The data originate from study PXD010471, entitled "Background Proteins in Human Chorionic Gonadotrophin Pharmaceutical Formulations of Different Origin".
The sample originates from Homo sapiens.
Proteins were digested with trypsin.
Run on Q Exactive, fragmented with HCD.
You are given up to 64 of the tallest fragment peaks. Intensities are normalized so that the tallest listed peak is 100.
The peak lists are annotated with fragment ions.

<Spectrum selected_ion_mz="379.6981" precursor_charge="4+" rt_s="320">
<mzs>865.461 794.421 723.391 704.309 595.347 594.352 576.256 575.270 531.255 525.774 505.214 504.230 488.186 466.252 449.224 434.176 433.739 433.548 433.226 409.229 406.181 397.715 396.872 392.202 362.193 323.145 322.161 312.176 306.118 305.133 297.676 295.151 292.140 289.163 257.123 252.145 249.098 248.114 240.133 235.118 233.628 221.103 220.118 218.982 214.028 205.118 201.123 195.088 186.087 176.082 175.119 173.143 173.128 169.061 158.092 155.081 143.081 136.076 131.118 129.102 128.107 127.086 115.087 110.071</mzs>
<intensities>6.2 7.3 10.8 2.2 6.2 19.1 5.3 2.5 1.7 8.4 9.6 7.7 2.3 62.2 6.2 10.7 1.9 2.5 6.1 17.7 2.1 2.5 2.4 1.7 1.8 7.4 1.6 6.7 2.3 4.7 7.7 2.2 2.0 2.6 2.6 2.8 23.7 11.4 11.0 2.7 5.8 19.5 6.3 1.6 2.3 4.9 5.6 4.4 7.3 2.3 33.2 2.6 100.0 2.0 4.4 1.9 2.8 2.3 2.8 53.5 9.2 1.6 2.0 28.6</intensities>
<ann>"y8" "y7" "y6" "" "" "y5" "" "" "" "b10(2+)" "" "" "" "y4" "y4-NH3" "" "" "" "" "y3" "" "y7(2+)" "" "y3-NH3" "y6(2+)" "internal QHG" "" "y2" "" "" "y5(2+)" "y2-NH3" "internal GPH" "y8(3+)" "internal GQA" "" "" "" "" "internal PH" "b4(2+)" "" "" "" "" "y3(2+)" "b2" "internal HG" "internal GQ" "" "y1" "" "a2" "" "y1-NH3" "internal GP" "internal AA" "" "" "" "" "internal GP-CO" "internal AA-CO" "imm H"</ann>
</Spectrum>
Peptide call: SLQHGQAAEKGPHR (99%)
Mods: none | Error: -4.6 ppm | Intensity explained: 63% | Bond coverage: 10 of 13 | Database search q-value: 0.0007 | Protein's organism: Homo sapiens